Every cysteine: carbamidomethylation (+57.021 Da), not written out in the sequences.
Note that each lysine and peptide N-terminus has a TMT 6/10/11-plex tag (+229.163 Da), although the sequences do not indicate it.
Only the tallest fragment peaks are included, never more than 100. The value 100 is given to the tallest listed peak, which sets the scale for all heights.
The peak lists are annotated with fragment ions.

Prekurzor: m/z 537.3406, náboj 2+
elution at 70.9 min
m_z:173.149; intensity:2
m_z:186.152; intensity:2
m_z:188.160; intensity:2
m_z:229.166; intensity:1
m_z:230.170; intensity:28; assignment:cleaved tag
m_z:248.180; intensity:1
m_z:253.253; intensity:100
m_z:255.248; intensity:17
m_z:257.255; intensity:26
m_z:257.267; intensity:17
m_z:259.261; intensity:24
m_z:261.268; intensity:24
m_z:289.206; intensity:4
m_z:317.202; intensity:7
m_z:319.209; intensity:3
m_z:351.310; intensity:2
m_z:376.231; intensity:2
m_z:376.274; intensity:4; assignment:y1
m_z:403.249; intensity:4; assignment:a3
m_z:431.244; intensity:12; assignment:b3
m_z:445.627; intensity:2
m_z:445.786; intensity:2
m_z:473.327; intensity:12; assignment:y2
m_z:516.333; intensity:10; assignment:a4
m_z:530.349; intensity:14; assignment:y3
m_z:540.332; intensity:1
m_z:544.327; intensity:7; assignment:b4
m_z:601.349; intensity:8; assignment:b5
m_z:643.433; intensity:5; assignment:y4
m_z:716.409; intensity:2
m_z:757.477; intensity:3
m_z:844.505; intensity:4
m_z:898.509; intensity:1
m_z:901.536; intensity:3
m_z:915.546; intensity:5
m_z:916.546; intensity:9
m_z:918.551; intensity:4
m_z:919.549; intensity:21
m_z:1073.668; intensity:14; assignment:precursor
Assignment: GSGIGPK
Probability correct: 0.85
Runners-up: SGGIGPK (confidence 0.15)
The order of two neighbouring residues is in doubt.
PTMs: only the fixed ones | Elemental formula: C42[13C]8H86N10[15N]2O13 | Monoisotopic mass: 1072.6646 Da | Precursor error: +1.9 ppm | Intensity explained: 29% | Backbone bonds with an ion: 4 of 6 | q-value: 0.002 | Source protein: WW domain-containing protein (MGAL_10B069612, A0A8B6GCC4) | Protein's organism: Mytilus galloprovincialis | Neutral mass: 1072.667 Da

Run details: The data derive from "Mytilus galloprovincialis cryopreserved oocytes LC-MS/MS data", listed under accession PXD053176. Biological source: Mytilus galloprovincialis. Digestion protease: trypsin. Instrument: LTQ Orbitrap Elite.